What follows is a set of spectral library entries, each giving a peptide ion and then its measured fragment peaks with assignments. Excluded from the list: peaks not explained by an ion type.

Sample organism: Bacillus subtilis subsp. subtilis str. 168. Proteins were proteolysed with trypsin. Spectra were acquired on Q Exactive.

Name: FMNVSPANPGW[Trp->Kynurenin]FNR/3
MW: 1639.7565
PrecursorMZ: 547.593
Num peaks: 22
120.0812 32 imm. F
141.1024 8 internal PA-CO
155.0815 4 internal PG
169.0975 9 internal PA
175.1197 6 y1
185.0921 5 internal SP
186.1234 19 internal NV-CO
187.1077 7 internal VS
214.1195 13 internal NV
246.0901 5 internal MN
251.1215 28 a2
256.1293 4 internal SPA
279.1165 10 b2
283.1406 19 internal PAN
345.1595 5 internal MNV
393.1585 12 b3
436.2289 17 y3
492.2275 6 b4
609.2776 5 y4-NH3
626.3043 10 y4
683.3248 25 y5
780.3793 100 y6
Confidence: 0.90

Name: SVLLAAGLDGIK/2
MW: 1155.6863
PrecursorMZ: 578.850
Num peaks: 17
129.1026 29 y1-H2O
130.0865 6 y1-NH3
147.1129 16 y1
157.1336 4 internal LA-CO
159.1128 100 a2
185.1282 4 internal LA
187.1078 84 b2
199.1811 30 internal LL-CO
227.1751 20 internal LL
300.1908 52 b3
317.2172 12 y3
432.2473 8 y4
602.3482 18 y6
673.3838 29 y7
744.4265 51 y8
857.5122 26 y9
970.5815 7 y10
Confidence: 0.99